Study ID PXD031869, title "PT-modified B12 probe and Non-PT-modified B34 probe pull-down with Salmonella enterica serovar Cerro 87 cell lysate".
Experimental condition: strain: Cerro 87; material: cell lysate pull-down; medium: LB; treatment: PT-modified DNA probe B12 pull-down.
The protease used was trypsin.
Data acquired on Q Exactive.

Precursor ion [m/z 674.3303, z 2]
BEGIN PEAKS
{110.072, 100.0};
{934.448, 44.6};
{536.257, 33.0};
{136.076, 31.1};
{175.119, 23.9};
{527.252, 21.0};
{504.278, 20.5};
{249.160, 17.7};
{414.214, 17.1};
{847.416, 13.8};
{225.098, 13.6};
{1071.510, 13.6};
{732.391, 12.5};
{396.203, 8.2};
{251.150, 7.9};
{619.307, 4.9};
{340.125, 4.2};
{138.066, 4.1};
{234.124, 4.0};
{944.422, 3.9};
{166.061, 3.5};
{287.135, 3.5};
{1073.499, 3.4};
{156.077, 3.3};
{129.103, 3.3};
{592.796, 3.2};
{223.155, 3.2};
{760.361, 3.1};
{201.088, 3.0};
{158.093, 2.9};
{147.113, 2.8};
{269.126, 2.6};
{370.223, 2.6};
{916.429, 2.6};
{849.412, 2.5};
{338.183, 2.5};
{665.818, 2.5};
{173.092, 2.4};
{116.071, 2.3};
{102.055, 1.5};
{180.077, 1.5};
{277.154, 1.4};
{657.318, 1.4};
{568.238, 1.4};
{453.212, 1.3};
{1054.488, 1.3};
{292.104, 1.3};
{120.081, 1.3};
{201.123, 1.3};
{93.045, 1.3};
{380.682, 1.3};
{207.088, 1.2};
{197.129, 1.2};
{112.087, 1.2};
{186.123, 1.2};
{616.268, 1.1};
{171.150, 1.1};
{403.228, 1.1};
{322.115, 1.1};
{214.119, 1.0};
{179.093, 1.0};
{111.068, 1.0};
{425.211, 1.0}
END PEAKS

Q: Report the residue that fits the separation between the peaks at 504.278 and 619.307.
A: The match is aspartate (D): gap 115.029, residue mass 115.027.

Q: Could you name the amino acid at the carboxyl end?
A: It is arginine (R).

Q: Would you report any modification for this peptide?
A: The answer is no.

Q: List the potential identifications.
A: YLHSDIDTVER
Conf.: confident

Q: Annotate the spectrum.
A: 102.06 is imm. E, 110.07 is imm. H, 112.09 is imm. R-NH3, 136.08 is imm. Y, 158.09 is y1-NH3, 175.12 is y1, 201.12 is internal-TV, 207.09 is internal-HS-H2O, 223.16 is internal-LH-CO, 225.10 is internal-HS, 249.16 is a2, 251.15 is internal-LH, 277.15 is b2, 287.14 is y2-NH3, 322.12 is internal-HSD-H2O, 338.18 is internal-LHS, 340.13 is internal-HSD, 396.20 is b3-H2O, 403.23 is y3, 414.21 is b3, 453.21 is internal-LHSD, 504.28 is y4, 527.25 is y9-H2O++, 536.26 is y9++, 592.80 is y10++, 616.27 is b5, 619.31 is y5, 665.82 is precursor-NH3++, 732.39 is y6, 847.42 is y7, 916.43 is y8-H2O, 934.45 is y8, 1054.49 is y9-NH3, 1071.51 is y9